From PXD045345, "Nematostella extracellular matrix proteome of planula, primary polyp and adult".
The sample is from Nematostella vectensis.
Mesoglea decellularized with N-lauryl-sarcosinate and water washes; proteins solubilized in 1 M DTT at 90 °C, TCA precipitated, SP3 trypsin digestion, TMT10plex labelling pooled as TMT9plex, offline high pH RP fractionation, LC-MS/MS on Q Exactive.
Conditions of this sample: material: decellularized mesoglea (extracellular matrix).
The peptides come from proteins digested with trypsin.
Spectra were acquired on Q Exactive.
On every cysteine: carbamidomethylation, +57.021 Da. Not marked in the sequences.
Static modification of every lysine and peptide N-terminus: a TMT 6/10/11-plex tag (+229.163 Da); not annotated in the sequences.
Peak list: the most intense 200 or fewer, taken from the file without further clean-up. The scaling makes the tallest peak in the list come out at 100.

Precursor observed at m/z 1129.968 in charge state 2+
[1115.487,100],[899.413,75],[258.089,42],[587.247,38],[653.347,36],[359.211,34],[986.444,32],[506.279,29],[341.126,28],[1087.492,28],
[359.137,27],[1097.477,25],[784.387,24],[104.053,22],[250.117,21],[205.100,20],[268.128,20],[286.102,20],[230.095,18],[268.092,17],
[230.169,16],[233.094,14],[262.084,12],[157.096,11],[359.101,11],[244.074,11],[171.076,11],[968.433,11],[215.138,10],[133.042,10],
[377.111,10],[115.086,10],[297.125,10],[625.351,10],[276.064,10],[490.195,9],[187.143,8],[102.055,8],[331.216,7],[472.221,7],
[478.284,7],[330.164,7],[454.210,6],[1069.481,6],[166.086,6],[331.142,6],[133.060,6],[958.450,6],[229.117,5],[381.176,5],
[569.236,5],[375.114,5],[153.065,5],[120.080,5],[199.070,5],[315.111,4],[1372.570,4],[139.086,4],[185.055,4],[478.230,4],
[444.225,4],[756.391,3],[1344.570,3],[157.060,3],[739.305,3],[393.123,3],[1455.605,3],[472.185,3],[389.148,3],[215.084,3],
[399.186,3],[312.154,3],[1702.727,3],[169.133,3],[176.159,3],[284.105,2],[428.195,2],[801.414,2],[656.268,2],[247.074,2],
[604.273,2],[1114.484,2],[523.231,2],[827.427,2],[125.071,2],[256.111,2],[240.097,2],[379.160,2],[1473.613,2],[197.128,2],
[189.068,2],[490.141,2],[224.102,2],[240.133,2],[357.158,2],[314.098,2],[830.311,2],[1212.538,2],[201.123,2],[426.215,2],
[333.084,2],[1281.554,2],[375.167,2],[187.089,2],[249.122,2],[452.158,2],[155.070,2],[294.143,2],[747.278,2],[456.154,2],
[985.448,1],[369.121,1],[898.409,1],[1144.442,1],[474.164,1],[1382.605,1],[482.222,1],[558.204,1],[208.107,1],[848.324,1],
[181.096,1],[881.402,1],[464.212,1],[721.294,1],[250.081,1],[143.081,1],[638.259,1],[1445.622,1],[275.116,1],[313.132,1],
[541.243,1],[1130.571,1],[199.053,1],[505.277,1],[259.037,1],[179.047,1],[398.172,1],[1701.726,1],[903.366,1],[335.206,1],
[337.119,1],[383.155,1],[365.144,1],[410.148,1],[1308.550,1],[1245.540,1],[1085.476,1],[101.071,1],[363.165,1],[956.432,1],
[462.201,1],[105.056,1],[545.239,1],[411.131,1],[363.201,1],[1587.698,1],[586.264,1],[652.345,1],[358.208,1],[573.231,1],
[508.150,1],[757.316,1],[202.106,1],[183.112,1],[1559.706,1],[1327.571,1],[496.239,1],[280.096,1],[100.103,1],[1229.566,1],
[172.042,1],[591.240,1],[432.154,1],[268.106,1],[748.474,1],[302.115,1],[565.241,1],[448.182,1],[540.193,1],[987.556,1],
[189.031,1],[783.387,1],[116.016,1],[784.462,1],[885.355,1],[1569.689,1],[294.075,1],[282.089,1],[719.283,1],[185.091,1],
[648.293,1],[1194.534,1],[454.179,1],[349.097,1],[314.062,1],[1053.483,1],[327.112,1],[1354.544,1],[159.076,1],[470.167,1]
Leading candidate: EFFMDSEPCTLDCTMF
P(correct): 99%
Mods: only the fixed ones
Formula: C95[13C]4H144N19[15N]O32S4
Intensity explained: 73%
Protein's organism: Nematostella vectensis
Specificity: one end was not made by the enzyme
Peak identities: {"102.055": "immonium E", "104.053": "immonium M", "105.056": "immonium M 13C", "120.080": "immonium F", "133.042": "immonium C(cam)", "166.086": "y1", "187.143": "TL-CO internal", "197.128": "TL-H2O internal", "201.123": "LD-CO internal", "205.100": "TM-CO internal", "215.084": "TM-H2O internal", "215.138": "TL internal", "229.117": "LD internal", "230.095": "PC-CO internal", "230.169": "whole tag", "233.094": "TM internal", "244.074": "CT-H2O internal", "247.074": "MD internal", "258.089": "PC internal", "262.084": "CT internal", "276.064": "DC internal", "297.125": "y2", "312.154": "TLD-H2O internal", "330.164": "TLD internal", "331.216": "a1", "341.126": "PCT-H2O internal", "357.158": "CTL-H2O internal", "359.101": "DCT-H2O internal", "359.137": "PCT internal", "359.211": "b1", "375.114": "CTM-H2O internal", "375.167": "CTL internal", "377.111": "DCT internal", "389.148": "LDC internal", "393.123": "CTM internal", "398.172": "y3", "472.221": "PCTL internal", "474.164": "SEPC internal", "478.284": "a2", "490.195": "CTLD internal", "506.279": "b2", "508.150": "DCTM internal", "540.193": "y4-H2O", "558.204": "y4", "587.247": "PCTLD internal", "625.351": "a3", "653.347": "b3", "747.278": "PCTLDC internal", "756.391": "a4", "784.387": "b4", "881.402": "b5-H2O", "899.413": "b5", "958.450": "a6", "968.433": "b6-H2O", "986.444": "b6", "1087.492": "a7", "1097.477": "b7-H2O", "1115.487": "b7", "1144.442": "y9", "1194.534": "b8-H2O", "1212.538": "b8", "1344.570": "a9", "1372.570": "b9", "1445.622": "a10", "1455.605": "b10-H2O", "1473.613": "b10", "1701.726": "b12"}